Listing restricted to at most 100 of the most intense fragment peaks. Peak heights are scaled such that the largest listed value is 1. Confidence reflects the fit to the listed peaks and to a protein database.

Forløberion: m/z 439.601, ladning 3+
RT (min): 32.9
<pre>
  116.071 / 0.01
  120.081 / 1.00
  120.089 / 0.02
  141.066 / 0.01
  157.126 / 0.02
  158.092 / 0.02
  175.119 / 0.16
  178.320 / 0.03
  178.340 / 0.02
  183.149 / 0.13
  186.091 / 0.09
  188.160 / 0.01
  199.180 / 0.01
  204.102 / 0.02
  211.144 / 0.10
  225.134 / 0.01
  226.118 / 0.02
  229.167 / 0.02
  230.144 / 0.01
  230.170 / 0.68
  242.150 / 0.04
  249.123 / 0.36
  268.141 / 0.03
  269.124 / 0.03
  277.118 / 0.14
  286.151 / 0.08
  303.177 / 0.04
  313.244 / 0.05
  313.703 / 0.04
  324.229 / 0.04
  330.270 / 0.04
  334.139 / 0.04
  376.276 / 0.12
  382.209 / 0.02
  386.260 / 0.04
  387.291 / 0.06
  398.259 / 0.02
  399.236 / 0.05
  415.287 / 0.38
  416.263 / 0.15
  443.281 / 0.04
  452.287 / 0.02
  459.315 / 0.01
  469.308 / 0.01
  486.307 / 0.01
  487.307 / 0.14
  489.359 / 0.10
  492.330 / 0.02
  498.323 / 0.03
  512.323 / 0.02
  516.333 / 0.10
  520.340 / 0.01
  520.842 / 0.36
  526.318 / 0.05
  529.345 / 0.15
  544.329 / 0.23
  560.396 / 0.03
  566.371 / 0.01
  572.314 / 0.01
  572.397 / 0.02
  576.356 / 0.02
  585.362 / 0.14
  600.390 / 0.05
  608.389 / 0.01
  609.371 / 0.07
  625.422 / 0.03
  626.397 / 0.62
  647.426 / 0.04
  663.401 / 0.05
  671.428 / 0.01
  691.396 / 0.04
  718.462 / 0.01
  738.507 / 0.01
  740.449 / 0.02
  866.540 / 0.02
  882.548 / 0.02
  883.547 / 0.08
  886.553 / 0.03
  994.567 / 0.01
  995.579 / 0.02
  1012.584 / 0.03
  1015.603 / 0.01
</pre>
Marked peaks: {"175.119": "y1 +R", "303.177": "y2 +Q", "416.263": "y3 +L", "529.345": "y4 +L", "626.397": "y5 +P", "313.703": "y5^2", "492.330": "y6^2 +K[+229.1629]", "520.842": "y7^2 +G", "585.362": "y8^2 +E", "277.118": "b2 +FE", "334.139": "b3 +G", "691.396": "b4 +K[+229.1629]", "158.092": "y1-NH3", "286.151": "y2-NH3", "399.236": "y3-NH3", "512.323": "y4-NH3", "609.371": "y5-NH3", "576.356": "y8-H2O^2", "249.123": "a2", "663.401": "a4", "183.149": "int(PL-CO)", "211.144": "int(PL)", "242.150": "int(LQ)", "324.229": "int(PLL)", "387.291": "int(GK[+229.1629]-CO)", "415.287": "int(GK[+229.1629])", "452.287": "int(PLLQ)", "526.318": "int(EGK[+229.1629]-H2O)", "544.329": "int(EGK[+229.1629])", "625.422": "int(GK[+229.1629]PL)", "120.081": "immonium F", "230.170": "intact tag"}
Likeliest peptide: FEGK[+229.1629]PLLQR
How sure: near certain, 99%
Elemental formula: C58[13C]4H102N15[15N]O15 | Backbone bonds with an ion: 8 of 8 | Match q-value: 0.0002 | Protein match: BolA-like protein 2 (BOLA2, Q9H3K6) | Measured neutral mass: 1315.781 Da | Residues whose order the peaks leave open: none

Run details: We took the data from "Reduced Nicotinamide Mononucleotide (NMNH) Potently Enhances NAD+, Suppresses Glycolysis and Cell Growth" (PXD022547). The sample comes from Homo sapiens. Sample conditions: material: cultured cells. Enzyme used for proteolysis: trypsin. Run on Orbitrap Fusion Lumos, fragmented with HCD.